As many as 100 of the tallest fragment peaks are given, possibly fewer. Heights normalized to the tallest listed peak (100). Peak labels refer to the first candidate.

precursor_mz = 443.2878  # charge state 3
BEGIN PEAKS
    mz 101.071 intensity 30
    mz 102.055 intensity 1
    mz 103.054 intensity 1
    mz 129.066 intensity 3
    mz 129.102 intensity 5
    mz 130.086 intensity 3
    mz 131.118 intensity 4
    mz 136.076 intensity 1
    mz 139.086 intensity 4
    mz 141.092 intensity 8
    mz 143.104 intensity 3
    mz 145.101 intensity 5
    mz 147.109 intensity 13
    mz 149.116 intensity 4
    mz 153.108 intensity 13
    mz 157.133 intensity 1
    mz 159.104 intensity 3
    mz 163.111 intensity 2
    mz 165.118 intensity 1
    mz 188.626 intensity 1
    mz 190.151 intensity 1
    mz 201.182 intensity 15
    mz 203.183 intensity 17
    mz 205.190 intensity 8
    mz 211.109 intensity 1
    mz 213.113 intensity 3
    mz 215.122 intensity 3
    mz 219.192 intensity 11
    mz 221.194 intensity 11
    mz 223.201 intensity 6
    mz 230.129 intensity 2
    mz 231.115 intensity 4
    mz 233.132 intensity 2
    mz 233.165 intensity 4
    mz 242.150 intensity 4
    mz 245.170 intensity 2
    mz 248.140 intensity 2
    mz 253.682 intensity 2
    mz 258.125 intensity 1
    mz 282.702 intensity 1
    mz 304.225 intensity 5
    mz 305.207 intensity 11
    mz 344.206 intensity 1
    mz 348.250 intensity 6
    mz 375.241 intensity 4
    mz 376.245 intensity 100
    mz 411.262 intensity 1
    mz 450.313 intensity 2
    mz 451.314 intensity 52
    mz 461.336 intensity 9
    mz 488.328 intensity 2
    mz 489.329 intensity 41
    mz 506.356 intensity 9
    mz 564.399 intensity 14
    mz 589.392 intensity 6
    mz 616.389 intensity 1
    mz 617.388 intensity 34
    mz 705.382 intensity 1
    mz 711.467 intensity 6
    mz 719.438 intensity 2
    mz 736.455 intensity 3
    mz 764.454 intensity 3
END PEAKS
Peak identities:
y1 +K[+304.2054]: 451.31
y2 +L: 564.40
y2²⁺: 282.70
y3 +F: 711.47
b1 +[+304.2054]-A: 376.25
b4 +AAV: 617.39
b5 +F: 764.45
a1: 348.25
a4: 589.39
a5: 736.46
internal AAV: 242.15
cleaved tag: 305.21
Best match: [+304.2054]-AAAVFLK[+304.2054]
Chance of being right: 0.75
Next best: [+304.2054]-GLAAFLK[+304.2054], 0.05

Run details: The sample was prepared from Capra hircus. Conditions of this sample: strain: Anhui white goat; material: ovary; itraq mix: prepubertal and pubertal ovaries. enzyme=trypsin. Recorded on Q Exactive HF.